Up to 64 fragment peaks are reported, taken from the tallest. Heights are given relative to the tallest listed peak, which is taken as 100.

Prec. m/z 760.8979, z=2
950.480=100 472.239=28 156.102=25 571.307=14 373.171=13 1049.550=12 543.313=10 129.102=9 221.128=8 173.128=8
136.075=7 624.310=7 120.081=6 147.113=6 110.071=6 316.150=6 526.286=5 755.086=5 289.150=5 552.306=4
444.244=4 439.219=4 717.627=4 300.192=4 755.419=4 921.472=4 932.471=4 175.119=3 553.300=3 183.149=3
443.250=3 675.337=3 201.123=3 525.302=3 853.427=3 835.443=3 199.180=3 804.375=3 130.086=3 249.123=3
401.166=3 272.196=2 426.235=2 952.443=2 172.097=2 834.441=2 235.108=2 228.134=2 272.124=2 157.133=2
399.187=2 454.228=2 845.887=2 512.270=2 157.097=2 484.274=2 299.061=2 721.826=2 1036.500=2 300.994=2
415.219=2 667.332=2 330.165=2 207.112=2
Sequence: VGDK(+72.02)VPSVDLYEK
Match probability: 90%
Mods: lactylation on K4 | Formula: C68H109N15O24 | Intensity explained: 64% | Bond coverage: 9 of 12 | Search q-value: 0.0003 | Order taken from the database: V1-G2, S7-V8, Y11-E12
What each peak is: [(129.102, "a2"), (130.086, "y1-NH3"), (136.075, "imm. Y"), (147.113, "y1"), (157.097, "b2"), (272.124, "b3"), (272.196, "int(K(+72.02)V-CO)"), (300.192, "int(K(+72.02)V)"), (316.150, "int(DK(+72.02))"), (373.171, "int(GDK(+72.02))"), (399.187, "int(PSVD)"), (415.219, "int(DK(+72.02)V)"), (439.219, "y3"), (444.244, "a4"), (454.228, "b4-H2O"), (472.239, "b4"), (484.274, "int(K(+72.02)VPS)"), (512.270, "int(DK(+72.02)VP)"), (543.313, "a5"), (552.306, "y4"), (553.300, "b5-H2O"), (571.307, "b5"), (667.332, "y5"), (675.337, "int(PSVDLY)"), (853.427, "y7"), (932.471, "y8-H2O"), (950.480, "y8"), (1049.550, "y9")]

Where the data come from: The specimen is from Frankliniella sp. BIOUG14947-G11. Experimental condition: material: whole insect; extract: anti-lactyllysine immunoaffinity enrichment. The protease used was trypsin. The measurements used Q Exactive HF as the mass spectrometer and HCD for fragmentation.